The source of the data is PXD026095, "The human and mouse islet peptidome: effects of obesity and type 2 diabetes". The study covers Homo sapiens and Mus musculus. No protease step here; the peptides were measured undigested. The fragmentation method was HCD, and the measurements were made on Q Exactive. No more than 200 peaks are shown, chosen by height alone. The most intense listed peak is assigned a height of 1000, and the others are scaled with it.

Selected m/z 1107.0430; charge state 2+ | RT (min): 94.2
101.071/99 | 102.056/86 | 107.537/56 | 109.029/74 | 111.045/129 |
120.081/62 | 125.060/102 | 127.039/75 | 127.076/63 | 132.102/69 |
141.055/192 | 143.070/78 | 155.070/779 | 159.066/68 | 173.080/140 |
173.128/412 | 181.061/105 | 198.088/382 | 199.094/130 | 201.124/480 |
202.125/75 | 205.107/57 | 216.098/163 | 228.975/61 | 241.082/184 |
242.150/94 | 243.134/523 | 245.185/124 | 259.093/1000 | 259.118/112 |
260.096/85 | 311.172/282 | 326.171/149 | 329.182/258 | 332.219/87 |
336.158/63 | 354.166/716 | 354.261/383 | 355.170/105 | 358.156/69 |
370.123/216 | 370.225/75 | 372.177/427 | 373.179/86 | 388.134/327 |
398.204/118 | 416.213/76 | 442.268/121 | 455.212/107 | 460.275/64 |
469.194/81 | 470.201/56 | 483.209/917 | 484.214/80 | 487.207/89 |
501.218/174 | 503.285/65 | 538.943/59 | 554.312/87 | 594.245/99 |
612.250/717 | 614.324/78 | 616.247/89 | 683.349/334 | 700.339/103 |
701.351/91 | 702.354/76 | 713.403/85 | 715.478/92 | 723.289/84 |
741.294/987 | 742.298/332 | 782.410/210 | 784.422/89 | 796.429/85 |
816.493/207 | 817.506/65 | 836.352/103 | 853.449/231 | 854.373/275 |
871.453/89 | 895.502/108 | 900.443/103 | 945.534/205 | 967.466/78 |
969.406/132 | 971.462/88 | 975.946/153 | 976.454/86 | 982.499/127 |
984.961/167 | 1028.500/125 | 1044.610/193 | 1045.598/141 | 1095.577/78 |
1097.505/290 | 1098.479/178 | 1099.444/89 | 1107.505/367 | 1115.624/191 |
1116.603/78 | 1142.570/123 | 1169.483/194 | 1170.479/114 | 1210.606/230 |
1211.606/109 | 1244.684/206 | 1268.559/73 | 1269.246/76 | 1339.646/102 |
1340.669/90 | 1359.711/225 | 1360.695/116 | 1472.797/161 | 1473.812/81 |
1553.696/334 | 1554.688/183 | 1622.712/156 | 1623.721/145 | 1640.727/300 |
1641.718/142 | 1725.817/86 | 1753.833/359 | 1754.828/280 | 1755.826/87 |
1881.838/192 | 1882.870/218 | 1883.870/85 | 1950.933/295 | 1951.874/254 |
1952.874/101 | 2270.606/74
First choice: [-17.0265]-QELEEELDEAVERSLQSIL
Reliability: 99%
Mods: cyclisation to pyroglutamate on the N-terminus
Molecular formula: C94H153N23O38
Calculated monoisotopic mass: 2212.0747 Da
Share of listed intensity explained: 62%
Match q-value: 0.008
Taxon: Mus musculus
Observed mass: 2212.071 Da
Order taken from the database: Q1-E2, E9-A10
Fragment annotation:
132.102,y1
245.185,y2
332.219,y3
460.275,y4
816.493,y7
945.534,y8
1044.610,y9
1244.684,y11
1359.711,y12
1472.797,y13
241.082,b2
354.166,b3
483.209,b4
612.250,b5
741.294,b6
854.373,b7
969.406,b8
1169.483,b10
1268.559,b11
1553.696,b13
1640.727,b14
984.961,b17^2+
442.268,y4-H2O
336.158,b3-H2O
594.245,b5-H2O
723.289,b6-H2O
1622.712,b14-H2O
1951.874,b17-NH3
975.946,b17-H2O^2+
326.171,a3
455.212,a4
173.128,internal SL-CO
198.088,internal QS-H2O
201.124,internal SL
216.098,internal QS
242.150,internal LQ
243.134,internal EL
259.093,internal EE
311.172,internal SLQ-H2O
329.182,internal SLQ
355.170,internal ERS-H2O
358.156,internal ELD
370.123,internal EEE-H2O
372.177,internal ELE
373.179,internal ERS
388.134,internal EEE
416.213,internal SLQS
487.207,internal EELD
501.218,internal ELEE
101.071,imm. Q
102.056,imm. E
199.094,internal QS-H2O isotope
202.125,internal SL isotope
260.096,internal EE isotope
484.214,b4 isotope
742.298,b6 isotope
817.506,y7 isotope
976.454,b17-H2O^2+ isotope
1045.598,y9 isotope
1170.479,b10 isotope
1360.695,y12 isotope
1473.812,y13 isotope
1554.688,b13 isotope
1623.721,b14-H2O isotope
1641.718,b14 isotope
1952.874,b17-NH3 isotope